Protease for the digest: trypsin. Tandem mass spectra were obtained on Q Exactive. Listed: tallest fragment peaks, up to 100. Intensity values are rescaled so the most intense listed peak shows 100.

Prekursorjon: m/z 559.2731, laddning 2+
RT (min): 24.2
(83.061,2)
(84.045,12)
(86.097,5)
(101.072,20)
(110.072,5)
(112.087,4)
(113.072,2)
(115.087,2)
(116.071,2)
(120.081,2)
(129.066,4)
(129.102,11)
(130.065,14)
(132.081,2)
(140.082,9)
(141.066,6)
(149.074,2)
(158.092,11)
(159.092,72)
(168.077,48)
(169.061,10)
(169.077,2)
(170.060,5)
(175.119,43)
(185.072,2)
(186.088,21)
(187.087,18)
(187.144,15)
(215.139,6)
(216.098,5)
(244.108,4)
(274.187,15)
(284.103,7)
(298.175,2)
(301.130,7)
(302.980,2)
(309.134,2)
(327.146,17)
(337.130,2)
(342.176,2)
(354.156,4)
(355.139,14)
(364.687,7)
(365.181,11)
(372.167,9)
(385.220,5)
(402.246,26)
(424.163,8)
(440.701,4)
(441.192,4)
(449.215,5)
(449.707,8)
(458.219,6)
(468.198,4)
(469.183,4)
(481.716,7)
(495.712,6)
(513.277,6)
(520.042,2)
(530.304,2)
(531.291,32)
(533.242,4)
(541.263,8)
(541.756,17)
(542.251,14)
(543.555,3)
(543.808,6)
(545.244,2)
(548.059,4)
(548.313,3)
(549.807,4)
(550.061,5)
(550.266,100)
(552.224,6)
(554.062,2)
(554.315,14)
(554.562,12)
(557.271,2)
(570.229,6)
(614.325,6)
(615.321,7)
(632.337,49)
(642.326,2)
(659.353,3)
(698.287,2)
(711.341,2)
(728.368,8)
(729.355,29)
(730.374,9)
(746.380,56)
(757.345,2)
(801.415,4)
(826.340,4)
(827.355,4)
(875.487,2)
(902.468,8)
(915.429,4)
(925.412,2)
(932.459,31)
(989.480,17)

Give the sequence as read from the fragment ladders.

The precursor at m/z 559.2731, charge 2+, has a neutral mass of 1116.532 Da.

From the C-terminus, the y series, with water plus one proton (19.018) as its origin:
y1 175.119: +156.101 = R
y2 274.187: +99.068 = V
y3 402.246: +128.059 = Q
y4 531.291: +129.045 = E
y5 632.337: +101.046 = T
y6 746.380: +114.043 = N
y7 932.459: +186.079 = W
y8 989.480: +57.021 = G
Delta mass, final y ion to intact peptide (MH+): 128.06 = Q

b ladder, read from the N-terminal end, beginning with a proton (1.007):
b2 186.088: +185.081 = a gap that fits A + N, or G + Q (order open)
b3 372.167: +186.079 = W

QGWNTEQVR, calculated mass 1116.531 Da, is the peptide that was matched.

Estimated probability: 99%
Peak labels: 84.045 (immonium E-H2O) | 101.072 (a1) | 112.087 (immonium R-NH3) | 158.092 (a2) | 159.092 (immonium W) | 168.077 (b2-H2O) | 169.061 (b2-NH3) | 175.119 (y1) | 186.088 (b2) | 216.098 (int. NT) | 244.108 (int. GW) | 274.187 (y2) | 301.130 (int. WN) | 354.156 (b3-H2O) | 355.139 (b3-NH3) | 364.687 (y6-H2O++) | 365.181 (y6-NH3++) | 372.167 (b3) | 385.220 (y3-NH3) | 402.246 (y3) | 458.219 (y7-NH3++) | 468.198 (b4-H2O) | 469.183 (b4-NH3) | 513.277 (y4-H2O) | 531.291 (y4) | 550.266 (prec-H2O++) | 570.229 (b5-NH3) | 614.325 (y5-H2O) | 632.337 (y5) | 698.287 (b6-H2O) | 728.368 (y6-H2O) | 729.355 (y6-NH3) | 746.380 (y6) | 915.429 (y7-NH3) | 925.412 (b8-H2O) | 932.459 (y7) | 989.480 (y8)